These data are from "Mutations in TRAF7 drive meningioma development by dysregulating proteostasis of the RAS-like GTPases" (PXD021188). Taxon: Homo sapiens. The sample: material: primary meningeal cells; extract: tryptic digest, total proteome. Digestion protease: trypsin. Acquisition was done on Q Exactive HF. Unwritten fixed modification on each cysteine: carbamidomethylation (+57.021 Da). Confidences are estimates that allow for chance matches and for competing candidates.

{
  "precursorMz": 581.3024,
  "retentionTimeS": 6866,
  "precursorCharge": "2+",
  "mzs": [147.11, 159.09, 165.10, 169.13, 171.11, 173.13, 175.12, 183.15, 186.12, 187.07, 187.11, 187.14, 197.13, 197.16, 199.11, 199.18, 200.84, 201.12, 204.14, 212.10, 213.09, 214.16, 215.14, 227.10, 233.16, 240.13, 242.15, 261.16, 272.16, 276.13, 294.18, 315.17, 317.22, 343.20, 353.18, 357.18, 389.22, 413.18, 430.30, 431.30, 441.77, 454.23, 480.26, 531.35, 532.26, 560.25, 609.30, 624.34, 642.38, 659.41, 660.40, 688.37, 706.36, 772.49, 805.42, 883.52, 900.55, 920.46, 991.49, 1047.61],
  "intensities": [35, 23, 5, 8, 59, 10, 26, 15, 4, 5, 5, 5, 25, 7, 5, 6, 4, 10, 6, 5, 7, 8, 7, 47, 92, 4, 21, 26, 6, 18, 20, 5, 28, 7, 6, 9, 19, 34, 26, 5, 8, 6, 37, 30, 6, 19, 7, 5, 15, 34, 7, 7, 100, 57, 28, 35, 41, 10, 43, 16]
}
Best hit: GIADVPEWFK
Certainty: very high, 99%
Calculated mass: 1160.5866 Da
Mass error: +3.1 ppm
Bond coverage: 8 of 9
Protein match: Acetoacetyl-CoA synthetase (AACS, Q86V21)
Protein positions: 86-95
Neutral mass: 1160.590 Da
Order not fixed by the main ion series: G1-I2
Peaks accounted for:
147.11	y1
159.09	imm. W
171.11	b2
214.16	a3
242.15	b3
294.18	y2
357.18	b4
413.18	internal-PEW
480.26	y3
560.25	internal-PEWF
609.30	y4
706.36	y5
805.42	y6
920.46	y7
991.49	y8